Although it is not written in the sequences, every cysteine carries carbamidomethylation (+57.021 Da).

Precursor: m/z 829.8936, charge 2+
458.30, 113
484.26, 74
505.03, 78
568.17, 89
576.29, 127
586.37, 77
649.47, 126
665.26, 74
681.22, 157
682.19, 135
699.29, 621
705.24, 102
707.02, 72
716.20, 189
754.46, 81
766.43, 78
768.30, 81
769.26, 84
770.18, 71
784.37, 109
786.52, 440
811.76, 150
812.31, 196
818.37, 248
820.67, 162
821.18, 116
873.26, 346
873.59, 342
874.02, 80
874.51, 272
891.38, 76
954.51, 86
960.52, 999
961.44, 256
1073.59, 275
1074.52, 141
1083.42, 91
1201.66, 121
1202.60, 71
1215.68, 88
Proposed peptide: GVN(+0.98)GEQLSPAEASAEAK
Reliability: probable
Mass error: -4.1 ppm
Explained intensity: 62%
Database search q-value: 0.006
Protein match: Uncharacterized protein (AB1Y20_005533, A0AB34J6U4)
Taxon: Prymnesium parvum
Observed mass: 1657.773 Da
Labelled peaks:
b5 458.30
b6-H2O 568.17
y6 576.29
b6 586.37
b7-H2O 681.22
b7 699.29
y7 705.24
b8-H2O 768.30
b8-NH3 769.26
b8 786.52
precursor-H2O^2+ 821.18
y9 873.26
b10 954.51
y10 960.52
y10 isotope 961.44
y11 1073.59
y11 isotope 1074.52
b11 1083.42
y12 1201.66
y12 isotope 1202.60

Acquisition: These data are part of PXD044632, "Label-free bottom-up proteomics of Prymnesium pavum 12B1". Source organism: Prymnesium parvum. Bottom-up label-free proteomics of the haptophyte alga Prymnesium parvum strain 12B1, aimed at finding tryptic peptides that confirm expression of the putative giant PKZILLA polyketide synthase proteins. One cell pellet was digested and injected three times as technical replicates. Experimental condition: strain: 12B1; material: lyophilized cell pellet; extract: tryptic peptides (urea/SDS lysate). The proteins underwent trypsin digestion. These are CID spectra acquired on Orbitrap Fusion. Fragment masses are of low resolution, good to about 0.5 m/z.